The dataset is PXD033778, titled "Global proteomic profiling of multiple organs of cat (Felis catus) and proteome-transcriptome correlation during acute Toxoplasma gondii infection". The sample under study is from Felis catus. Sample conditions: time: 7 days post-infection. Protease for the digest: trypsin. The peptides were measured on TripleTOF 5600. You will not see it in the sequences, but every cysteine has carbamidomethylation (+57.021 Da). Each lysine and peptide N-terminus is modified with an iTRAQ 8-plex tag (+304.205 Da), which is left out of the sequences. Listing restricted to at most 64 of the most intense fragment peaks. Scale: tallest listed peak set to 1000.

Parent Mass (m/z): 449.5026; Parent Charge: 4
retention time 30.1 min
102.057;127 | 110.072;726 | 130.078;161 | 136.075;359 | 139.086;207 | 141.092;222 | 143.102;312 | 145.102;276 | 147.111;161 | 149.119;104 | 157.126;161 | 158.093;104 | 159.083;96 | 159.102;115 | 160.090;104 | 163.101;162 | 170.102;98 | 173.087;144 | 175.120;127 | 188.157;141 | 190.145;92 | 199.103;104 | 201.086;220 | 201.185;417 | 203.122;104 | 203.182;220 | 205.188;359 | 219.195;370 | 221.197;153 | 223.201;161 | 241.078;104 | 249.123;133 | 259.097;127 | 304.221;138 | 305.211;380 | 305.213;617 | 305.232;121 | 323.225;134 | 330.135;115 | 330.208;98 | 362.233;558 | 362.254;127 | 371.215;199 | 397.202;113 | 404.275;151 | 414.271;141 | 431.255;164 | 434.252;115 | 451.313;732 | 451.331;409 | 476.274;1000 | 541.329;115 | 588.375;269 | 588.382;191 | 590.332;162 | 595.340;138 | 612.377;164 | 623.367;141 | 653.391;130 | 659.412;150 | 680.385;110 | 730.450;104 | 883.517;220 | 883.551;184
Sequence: GNFEEALAAHK (high)
Mods: only the fixed ones
Elemental formula: C66[13C]14H127N21[15N]2O23
Precursor mass error: -4.0 ppm
Cleavages seen: 6 of 10
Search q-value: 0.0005
Precursor neutral mass: 1793.981 Da
Order not shown by the fragments: F3-L7
Annotated peaks: 110.072 (immonium H) | 305.211 (cleaved tag) | 330.208 (y3++) | 362.233 (b1) | 451.313 (y1) | 476.274 (b2) | 588.375 (y2) | 595.340 (a3) | 659.412 (y3) | 730.450 (y4)